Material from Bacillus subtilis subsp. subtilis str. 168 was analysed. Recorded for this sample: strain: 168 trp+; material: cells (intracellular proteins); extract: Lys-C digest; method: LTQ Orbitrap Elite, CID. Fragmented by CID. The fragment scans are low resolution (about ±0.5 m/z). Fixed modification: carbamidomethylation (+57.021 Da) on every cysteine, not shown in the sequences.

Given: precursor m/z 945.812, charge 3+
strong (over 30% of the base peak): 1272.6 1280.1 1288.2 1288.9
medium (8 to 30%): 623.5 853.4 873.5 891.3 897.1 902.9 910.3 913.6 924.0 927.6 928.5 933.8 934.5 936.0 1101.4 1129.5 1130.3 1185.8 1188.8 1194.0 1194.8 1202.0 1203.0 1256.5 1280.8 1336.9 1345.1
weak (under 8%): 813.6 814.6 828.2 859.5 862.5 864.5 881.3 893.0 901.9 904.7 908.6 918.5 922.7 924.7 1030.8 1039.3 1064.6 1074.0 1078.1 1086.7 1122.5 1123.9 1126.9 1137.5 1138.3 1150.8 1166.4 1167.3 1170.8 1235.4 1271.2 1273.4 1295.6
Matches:
- QYGVESQEVLNQVDRLN(+0.98)RMISDLK 35%
- QYGVESQEVLNQ(+0.98)VDRLNRMISDLK 20%
- QYGVESQEVLN(+0.98)QVDRLNRMISDLK 20%
Ions assigned (top candidate):
862.5,y7
908.6,y15²⁺
1086.7,y18²⁺
1130.3,y19²⁺
1194.8,y20²⁺
1272.6,y22²⁺
873.5,b15²⁺
1288.9,b22²⁺
1185.8,y20-H2O²⁺
1280.1,b22-H2O²⁺ or b22-NH3²⁺